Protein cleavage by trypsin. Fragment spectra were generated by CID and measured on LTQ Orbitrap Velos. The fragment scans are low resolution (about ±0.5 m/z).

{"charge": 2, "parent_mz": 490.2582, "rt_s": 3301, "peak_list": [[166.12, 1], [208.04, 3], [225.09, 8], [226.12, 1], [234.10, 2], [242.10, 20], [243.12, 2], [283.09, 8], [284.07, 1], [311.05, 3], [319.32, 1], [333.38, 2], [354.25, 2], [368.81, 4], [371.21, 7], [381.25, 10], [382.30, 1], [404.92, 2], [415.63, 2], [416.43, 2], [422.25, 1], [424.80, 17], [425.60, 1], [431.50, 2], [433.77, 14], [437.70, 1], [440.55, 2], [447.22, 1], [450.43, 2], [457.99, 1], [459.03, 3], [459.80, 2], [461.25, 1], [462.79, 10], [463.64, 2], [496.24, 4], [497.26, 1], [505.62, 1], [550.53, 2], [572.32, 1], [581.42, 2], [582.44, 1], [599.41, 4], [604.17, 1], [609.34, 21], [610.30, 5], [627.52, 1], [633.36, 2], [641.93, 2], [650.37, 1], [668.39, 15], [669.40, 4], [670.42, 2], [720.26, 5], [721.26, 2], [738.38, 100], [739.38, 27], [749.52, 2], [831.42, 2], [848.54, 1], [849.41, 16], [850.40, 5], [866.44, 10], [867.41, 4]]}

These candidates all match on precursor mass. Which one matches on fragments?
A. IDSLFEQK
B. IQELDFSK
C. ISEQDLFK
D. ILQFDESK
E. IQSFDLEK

Option B, IQELDFSK. b and y ions matched: 2 for A, 10 for B, 4 for C, 3 for D and 4 for E.

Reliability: 99%
Assignments: b2-NH3 = 225.09, b2 = 242.10, b3-NH3 = 354.25, b3 = 371.21, y3 = 381.25, y3 13C = 382.30, y7-H2O 2+ = 424.80, y7 2+ = 433.77, y4 = 496.24, y4 13C = 497.26, b5 = 599.41, y5 = 609.34, y5 13C = 610.30, y6 = 738.38, y6 13C = 739.38, y7-NH3 = 849.41, y7-NH3 13C = 850.40, y7 = 866.44, y7 13C = 867.41